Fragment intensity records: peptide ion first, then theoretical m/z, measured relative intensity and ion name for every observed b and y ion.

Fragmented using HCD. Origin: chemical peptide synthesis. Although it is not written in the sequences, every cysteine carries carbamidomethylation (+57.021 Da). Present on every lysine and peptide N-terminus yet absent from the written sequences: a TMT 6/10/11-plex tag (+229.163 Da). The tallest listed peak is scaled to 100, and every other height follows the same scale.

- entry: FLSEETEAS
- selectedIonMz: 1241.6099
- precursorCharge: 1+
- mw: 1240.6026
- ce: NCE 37
377.2386 100 = b1
490.3227 54 = b2
577.3547 41 = b3
706.3973 51 = b4
835.4399 52 = b5
936.4876 24 = b6
1065.5302 25 = b7
1136.5673 6 = b8

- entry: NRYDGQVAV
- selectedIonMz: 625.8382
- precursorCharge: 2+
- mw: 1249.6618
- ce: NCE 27
118.0863 2 = y1
189.1234 9 = y2
288.1918 3 = y3
389.7059 51 = b4^2
418.2166 3 = b5^2
473.2718 4 = y5
482.2459 12 = b6^2
500.3142 2 = b2
531.7802 59 = b7^2
567.2987 100 = b8^2
663.3776 1 = b3
778.4045 9 = b4
963.4846 4 = b6
1062.5530 5 = b7
1133.5901 1 = b8

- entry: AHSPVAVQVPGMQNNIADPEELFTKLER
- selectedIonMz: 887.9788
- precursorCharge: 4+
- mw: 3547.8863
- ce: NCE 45
175.1190 20 = y1
219.6367 7 = b2^2
263.1528 22 = b3^2
301.2073 26 = b1
304.1616 3 = y2
311.6791 29 = b4^2
361.2133 89 = b5^2
396.7319 99 = b6^2
417.2456 5 = y3
438.2662 47 = b2
446.2661 11 = b7^2
510.2954 4 = b8^2
511.8134 3 = y6^2
525.2983 100 = b3
568.3555 2 = y7^2
622.3510 5 = b4
632.8768 3 = y8^2
721.4194 29 = b5
745.9244 38 = y10^2
774.5035 4 = y4
792.4565 49 = b6
803.4379 2 = y11^2
838.9565 2 = y12^2
875.5512 6 = y5
891.5250 22 = b7
1019.5836 13 = b8
1022.6196 9 = y6
1118.6520 5 = b9
1135.7036 8 = y7
1264.7462 6 = y8
1393.7888 2 = y9
1490.8416 35 = y10
1676.9056 3 = y12

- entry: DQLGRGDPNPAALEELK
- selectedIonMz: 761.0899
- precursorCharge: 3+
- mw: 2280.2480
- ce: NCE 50
345.1971 99 = b1
376.2757 61 = y1
400.2348 15 = b5^2
428.7455 6 = b6^2
473.2557 100 = b2
486.2590 96 = b7^2
489.3598 31 = y2
534.7854 5 = b8^2
586.3398 45 = b3
591.8069 26 = b9^2
618.4024 15 = y3
640.3333 17 = b10^2
643.3613 33 = b4
675.8518 13 = b11^2
711.3704 6 = b12^2
747.4450 14 = y4
799.4623 3 = b5
856.4838 6 = b6
860.5291 7 = y5
931.5662 5 = y6
953.4970 5 = b16^2
971.5108 29 = b7
1002.6033 2 = y7
1068.5636 1 = b8
1099.6560 2 = y8
1182.6064 7 = b9